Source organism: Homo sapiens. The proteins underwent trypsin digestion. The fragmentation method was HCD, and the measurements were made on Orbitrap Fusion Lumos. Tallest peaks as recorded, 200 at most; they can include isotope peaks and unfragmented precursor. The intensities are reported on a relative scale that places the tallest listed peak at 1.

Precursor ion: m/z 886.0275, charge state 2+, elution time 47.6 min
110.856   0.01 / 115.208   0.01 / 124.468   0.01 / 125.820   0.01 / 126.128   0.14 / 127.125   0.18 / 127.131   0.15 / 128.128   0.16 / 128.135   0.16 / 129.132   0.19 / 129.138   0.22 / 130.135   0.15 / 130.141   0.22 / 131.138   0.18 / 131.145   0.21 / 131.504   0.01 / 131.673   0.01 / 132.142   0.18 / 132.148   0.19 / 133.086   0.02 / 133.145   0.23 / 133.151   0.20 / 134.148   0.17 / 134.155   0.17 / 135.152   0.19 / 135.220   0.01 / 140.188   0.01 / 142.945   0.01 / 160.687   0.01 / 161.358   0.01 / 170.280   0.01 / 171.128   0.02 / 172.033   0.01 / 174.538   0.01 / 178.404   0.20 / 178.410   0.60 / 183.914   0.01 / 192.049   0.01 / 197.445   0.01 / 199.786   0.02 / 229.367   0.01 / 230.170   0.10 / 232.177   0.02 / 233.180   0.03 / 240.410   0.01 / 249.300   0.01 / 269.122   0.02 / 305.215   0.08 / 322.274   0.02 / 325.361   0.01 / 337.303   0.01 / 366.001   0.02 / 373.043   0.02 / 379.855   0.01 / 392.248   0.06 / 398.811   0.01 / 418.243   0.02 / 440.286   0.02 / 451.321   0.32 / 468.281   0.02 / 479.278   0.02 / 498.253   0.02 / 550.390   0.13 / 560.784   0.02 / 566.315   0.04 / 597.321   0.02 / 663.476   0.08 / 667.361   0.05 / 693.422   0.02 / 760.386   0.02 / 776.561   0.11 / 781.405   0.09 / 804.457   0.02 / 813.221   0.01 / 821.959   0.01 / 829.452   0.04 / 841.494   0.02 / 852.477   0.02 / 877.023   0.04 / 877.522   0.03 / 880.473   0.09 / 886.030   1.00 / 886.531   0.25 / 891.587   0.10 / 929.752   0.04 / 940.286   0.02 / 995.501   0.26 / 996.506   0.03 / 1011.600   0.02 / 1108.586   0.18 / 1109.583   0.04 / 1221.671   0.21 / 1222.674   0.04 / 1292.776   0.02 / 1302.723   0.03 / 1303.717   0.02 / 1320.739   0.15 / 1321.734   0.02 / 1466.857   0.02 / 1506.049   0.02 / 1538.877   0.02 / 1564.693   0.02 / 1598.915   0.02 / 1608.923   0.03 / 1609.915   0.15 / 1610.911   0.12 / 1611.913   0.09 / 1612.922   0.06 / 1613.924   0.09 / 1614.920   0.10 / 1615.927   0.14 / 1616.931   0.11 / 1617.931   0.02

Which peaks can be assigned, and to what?
451.32: y1 +K(tmtpro), 550.39: y2 +V, 663.48: y3 +L, 776.56: y4 +L, 891.59: y5 +D, 1292.78: y9, 392.25: b1 +(tmtpro)-S, 479.28: b2 +S, 566.32: b3 +S, 667.36: b4 +T, 781.41: b5 +N, 880.47: b6 +V, 995.50: b7 +D, 1108.59: b8 +L, 1221.67: b9 +L, 1320.74: b10 +V, 1302.72: b10-H2O, 852.48: a6, 877.02: prec-H2O 2+, 886.03: prec 2+, 305.22: intact tag, 126.13: reporter, 127.13: reporter, 127.13: reporter, 128.13: reporter, 128.14: reporter, 129.13: reporter, 129.14: reporter, 130.14: reporter, 130.14: reporter, 131.14: reporter, 131.15: reporter, 132.14: reporter, 132.15: reporter, 133.15: reporter, 133.15: reporter, 134.15: reporter, 134.16: reporter, 135.15: reporter, 877.52: prec-H2O 2+ 13C, 886.53: prec 2+ 13C, 996.51: b7 13C, 1109.58: b8 13C, 1222.67: b9 13C, 1303.72: b10-H2O 13C, 1321.73: b10 13C

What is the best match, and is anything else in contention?
(tmtpro)-SSSTNVDLLVK(tmtpro) [0.99]

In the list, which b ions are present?
b1, b2, b3, b4, b5, b6, b7, b8, b9 and b10.

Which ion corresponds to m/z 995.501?
m/z 995.501 is due to b7, that is, the first 7 residues (SSSTNVD), charge 1+.

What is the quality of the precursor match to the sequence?
With a calculated m/z of 886.0265, the error comes to +1.1 ppm.